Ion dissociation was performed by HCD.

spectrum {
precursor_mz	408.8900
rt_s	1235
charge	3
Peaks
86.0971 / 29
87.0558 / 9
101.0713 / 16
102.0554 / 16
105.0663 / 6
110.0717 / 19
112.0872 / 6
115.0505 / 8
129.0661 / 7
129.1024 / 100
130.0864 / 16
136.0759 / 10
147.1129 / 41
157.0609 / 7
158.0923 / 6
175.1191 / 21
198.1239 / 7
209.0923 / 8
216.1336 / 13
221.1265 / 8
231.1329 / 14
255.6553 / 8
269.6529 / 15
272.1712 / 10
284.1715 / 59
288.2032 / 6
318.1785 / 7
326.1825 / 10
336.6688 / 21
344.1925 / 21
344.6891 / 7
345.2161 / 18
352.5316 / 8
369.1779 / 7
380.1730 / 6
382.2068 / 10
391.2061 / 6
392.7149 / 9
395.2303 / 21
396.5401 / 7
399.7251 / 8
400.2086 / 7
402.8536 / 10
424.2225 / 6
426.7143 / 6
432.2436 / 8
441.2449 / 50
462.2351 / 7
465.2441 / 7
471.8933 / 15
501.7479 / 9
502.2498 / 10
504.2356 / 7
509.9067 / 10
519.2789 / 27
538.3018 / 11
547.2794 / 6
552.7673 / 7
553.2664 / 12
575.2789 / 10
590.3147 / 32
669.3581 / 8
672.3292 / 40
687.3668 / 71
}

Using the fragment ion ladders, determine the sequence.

From precursor m/z 408.8900 and charge 3+, the neutral mass comes to 1223.648 Da.

The y-ion series, read from the C-terminus, with a start of 19.018 (water plus a proton):
y1 147.1129: +128.0951 = K
y3 345.2161: +198.1032 = perhaps P + T (order unknown)
y4 432.2436: +87.0275 = S
y5 519.2789: +87.0353 = S
y6 590.3147: +71.0358 = A
y7 687.3668: +97.0521 = P
From the end of the y ladder to the whole peptide (MH+): 537.29 = an unresolved gap

Take a proton (1.007) as the start and read the b series from the N-terminus:
b2 216.1336: +215.1263 = perhaps K + S (order unknown)
b3 344.1925: +128.0589 = Q
b4 441.2449: +97.0524 = P
b5 538.3018: +97.0569 = P

That gives [gap 215.1263]QPPPASS[gap 198.1032]K; these steps do not settle the rest.

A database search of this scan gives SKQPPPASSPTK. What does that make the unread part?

The gap of 215.1263 is SK, calculated 215.127.
The gap of 198.1032 is PT, calculated 198.100.
Peptide mass: 1223.651 Da (calculated).

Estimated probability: 0.99
Annotation: 101.0713 -> Q immonium, 129.1024 -> y1-H2O+, 130.0864 -> y1-NH3+, 147.1129 -> y1+, 198.1239 -> b2-H2O+, 216.1336 -> b2+, 221.1265 -> b4++, 231.1329 -> y2-NH3+, 269.6529 -> b5++, 318.1785 -> b6++, 326.1825 -> b3-H2O+, 344.1925 -> b3+, 344.6891 -> b7-H2O++, 345.2161 -> y3+, 392.7149 -> y8++, 424.2225 -> b4-NH3+, 432.2436 -> y4+, 441.2449 -> b4+, 502.2498 -> y5-NH3+, 519.2789 -> y5+, 538.3018 -> b5+, 590.3147 -> y6+, 669.3581 -> y7-H2O+, 687.3668 -> y7+